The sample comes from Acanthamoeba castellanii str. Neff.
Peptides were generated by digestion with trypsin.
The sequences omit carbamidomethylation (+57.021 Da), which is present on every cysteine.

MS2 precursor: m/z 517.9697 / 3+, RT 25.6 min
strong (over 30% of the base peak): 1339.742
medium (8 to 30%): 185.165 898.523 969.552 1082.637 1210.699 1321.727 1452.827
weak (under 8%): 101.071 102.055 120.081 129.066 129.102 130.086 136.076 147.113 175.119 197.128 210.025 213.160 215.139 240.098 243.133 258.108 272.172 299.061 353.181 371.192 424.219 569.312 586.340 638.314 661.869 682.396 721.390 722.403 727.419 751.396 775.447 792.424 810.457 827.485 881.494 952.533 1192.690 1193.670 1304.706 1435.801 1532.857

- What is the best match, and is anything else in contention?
  VIEQLAAQLASRPR
Probability correct: 0.99

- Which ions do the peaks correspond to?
  175.12 y1, 272.17 y2, 586.34 y5, 827.49 y7, 898.52 y8, 969.55 y9, 1082.64 y10, 1210.70 y11, 1339.74 y12, 1452.83 y13, 213.16 b2, 569.31 y5-17, 682.40 y6-17, 810.46 y7-17, 881.49 y8-17, 952.53 y9-17, 1192.69 y11-18, 1193.67 y11-17, 1321.73 y12-18, 1435.80 y13-17, 185.17 a2, 215.14 internal IE-28, 240.10 internal EQ-18, 243.13 internal IE, 258.11 internal EQ, 353.18 internal IEQ-18, 371.19 internal IEQ, 101.07 imm. Q, 102.06 imm. E